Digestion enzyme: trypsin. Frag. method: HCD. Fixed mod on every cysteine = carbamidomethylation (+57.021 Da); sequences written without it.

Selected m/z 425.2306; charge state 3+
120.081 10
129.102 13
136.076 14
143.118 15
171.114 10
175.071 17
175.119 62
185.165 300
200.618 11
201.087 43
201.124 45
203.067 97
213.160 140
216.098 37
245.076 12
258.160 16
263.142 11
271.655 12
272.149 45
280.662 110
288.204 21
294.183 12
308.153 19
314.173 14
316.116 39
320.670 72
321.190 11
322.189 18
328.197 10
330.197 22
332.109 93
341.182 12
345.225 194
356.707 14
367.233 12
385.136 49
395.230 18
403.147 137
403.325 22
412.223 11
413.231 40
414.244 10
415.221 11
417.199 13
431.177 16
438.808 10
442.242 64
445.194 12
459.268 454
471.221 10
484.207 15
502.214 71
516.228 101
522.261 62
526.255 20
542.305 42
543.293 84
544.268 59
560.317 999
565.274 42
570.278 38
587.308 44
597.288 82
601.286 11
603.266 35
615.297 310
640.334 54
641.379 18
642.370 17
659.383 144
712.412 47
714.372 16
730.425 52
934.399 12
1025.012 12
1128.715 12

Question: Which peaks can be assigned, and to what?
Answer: 175.12 y1; 288.20 y2; 345.23 y3; 459.27 y4; 560.32 y5; 280.66 y5^2; 659.38 y6; 330.20 y6^2; 730.43 y7; 213.16 b2; 415.22 b4; 544.27 b5; 615.30 b6; 714.37 b7; 328.20 y3-NH3; 442.24 y4-NH3; 542.31 y5-H2O; 543.29 y5-NH3; 271.66 y5-H2O^2; 272.15 y5-NH3^2; 641.38 y6-H2O; 321.19 y6-H2O^2; 712.41 y7-H2O; 356.71 y7-H2O^2; 522.26 y10-H2O^2; 526.26 b5-H2O; 597.29 b6-H2O; 185.17 a2; 587.31 a6; 143.12 AV-CO internal; 171.11 AV internal; 175.07 SD-CO internal; 201.09 EA internal; 201.12 VT internal; 203.07 SD internal; 216.10 TN internal; 245.08 DE internal; 316.12 DEA internal; 332.11 SDE internal; 403.15 SDEA internal; 431.18 VSDE internal

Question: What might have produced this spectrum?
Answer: LVSDEAVTNGLR 0.99